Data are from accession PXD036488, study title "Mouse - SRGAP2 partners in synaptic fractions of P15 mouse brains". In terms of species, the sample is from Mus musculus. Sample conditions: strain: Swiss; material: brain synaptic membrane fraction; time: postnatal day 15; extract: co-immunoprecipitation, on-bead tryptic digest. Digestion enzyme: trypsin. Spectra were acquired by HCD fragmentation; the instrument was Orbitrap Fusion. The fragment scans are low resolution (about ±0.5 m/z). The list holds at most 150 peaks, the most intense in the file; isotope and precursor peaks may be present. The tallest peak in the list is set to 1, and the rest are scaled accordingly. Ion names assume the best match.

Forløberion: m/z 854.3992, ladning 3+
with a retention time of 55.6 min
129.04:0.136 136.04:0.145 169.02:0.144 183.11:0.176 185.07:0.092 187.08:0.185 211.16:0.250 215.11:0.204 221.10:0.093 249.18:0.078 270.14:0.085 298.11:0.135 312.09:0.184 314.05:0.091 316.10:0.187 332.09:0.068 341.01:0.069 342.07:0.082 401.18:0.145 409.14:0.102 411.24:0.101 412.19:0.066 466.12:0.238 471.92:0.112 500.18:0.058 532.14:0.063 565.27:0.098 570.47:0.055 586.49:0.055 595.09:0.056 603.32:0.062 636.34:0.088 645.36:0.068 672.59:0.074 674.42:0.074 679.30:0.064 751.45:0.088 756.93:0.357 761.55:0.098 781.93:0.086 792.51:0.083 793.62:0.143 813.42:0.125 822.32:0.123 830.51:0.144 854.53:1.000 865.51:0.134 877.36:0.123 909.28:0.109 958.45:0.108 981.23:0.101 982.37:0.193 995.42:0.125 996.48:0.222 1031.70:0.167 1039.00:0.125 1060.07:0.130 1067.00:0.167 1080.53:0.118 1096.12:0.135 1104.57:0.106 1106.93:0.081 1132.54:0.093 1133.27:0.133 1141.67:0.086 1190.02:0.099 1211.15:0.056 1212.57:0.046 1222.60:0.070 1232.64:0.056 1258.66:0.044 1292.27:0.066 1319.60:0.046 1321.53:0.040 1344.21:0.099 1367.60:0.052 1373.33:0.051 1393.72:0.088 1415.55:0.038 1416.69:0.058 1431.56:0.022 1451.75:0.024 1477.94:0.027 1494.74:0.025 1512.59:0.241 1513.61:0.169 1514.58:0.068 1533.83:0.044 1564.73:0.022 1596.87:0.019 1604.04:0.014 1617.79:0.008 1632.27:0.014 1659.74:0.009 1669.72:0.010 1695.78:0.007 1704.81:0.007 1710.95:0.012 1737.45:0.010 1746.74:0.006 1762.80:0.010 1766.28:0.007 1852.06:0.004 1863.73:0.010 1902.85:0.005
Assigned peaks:
ion	m/z
y2 +HR	312.09
y3 +P	409.14
y4 +G	466.12
y5 +V	565.27
y6 +A	636.34
y7 +W	822.32
y8 +S	909.28
y9 +S	996.48
y13 2+	672.59
y14 +A	1415.55
y15 +P	1512.59
y15 2+	756.93
y16 +F	1659.74
y16 2+	830.51
y17 +S	1746.74
y20 2+ +ADE	1031.70
y21 2+ +A	1067.00
b2 +VD	215.11
b3 +T	316.10
b5 +IA	500.18
y15-H2O	1494.74
y24-H2O 2+	1222.60
b3-H2O	298.11
b4-H2O	411.24
a2	187.08
y15 13C	1513.61
Ranking: {"VDTIAADESFPASSSSSSWAVGPHR": "99%"}
PTMs: none
Monoisotopic mass: 2560.1830 Da
Precursor mass error: -2.8 ppm
Backbone bonds with an ion: 17 of 24
Residues whose order the peaks leave open: V1-D2, A6-E8, H24-R25